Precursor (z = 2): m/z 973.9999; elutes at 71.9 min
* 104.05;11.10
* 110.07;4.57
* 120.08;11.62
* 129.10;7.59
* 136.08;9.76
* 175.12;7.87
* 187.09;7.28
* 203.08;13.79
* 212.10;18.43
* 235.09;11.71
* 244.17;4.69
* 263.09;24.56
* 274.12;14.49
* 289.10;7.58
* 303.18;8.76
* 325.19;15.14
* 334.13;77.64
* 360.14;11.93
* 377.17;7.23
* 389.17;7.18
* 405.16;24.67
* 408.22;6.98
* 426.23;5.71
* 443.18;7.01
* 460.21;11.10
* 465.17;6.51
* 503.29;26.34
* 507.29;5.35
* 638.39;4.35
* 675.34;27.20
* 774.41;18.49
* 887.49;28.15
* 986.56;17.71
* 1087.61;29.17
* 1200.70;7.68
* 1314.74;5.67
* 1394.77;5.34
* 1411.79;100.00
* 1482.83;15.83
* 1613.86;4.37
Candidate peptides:
1) MMAMAPNLTVLVGDTVGAR (confidence 99%)
Modifications: none
Molecular formula: C82H143N23O25S3
Monoisotopic mass: 1945.9788 Da
Error: +3.3 ppm
Matched intensity: 83%
Backbone bonds with an ion: 14 of 18
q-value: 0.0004
Neutral mass: 1945.985 Da
Matched peaks:
* 104.05;11.10 = imm. M
* 110.07;4.57 = unknown
* 120.08;11.62 = unknown
* 129.10;7.59 = unknown
* 136.08;9.76 = unknown
* 175.12;7.87 = y1
* 187.09;7.28 = unknown
* 203.08;13.79 = internal MA
* 212.10;18.43 = internal PN
* 235.09;11.71 = a2
* 244.17;4.69 = unknown
* 263.09;24.56 = b2
* 274.12;14.49 = internal AMA
* 289.10;7.58 = unknown
* 303.18;8.76 = y3
* 325.19;15.14 = internal PNL
* 334.13;77.64 = b3
* 360.14;11.93 = unknown
* 377.17;7.23 = unknown
* 389.17;7.18 = unknown
* 405.16;24.67 = internal MAMA
* 408.22;6.98 = unknown
* 426.23;5.71 = internal PNLT
* 443.18;7.01 = unknown
* 460.21;11.10 = unknown
* 465.17;6.51 = b4
* 503.29;26.34 = y5
* 507.29;5.35 = unknown
* 638.39;4.35 = internal PNLTVL
* 675.34;27.20 = y7
* 774.41;18.49 = y8
* 887.49;28.15 = y9
* 986.56;17.71 = y10
* 1087.61;29.17 = y11
* 1200.70;7.68 = y12
* 1314.74;5.67 = y13
* 1394.77;5.34 = y14-NH3
* 1411.79;100.00 = y14
* 1482.83;15.83 = y15
* 1613.86;4.37 = y16

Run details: Sample species: Drosophila melanogaster. Sample conditions: strain: w1118; material: ovary; genotype: wild type (control); time: 3-5 days old; treatment: Nxf3 immunoprecipitation; extract: anti-Nxf3 immunoprecipitate, on-bead trypsin digest. The protease used was trypsin. Note that the data were acquired on Q Exactive HF with HCD fragmentation.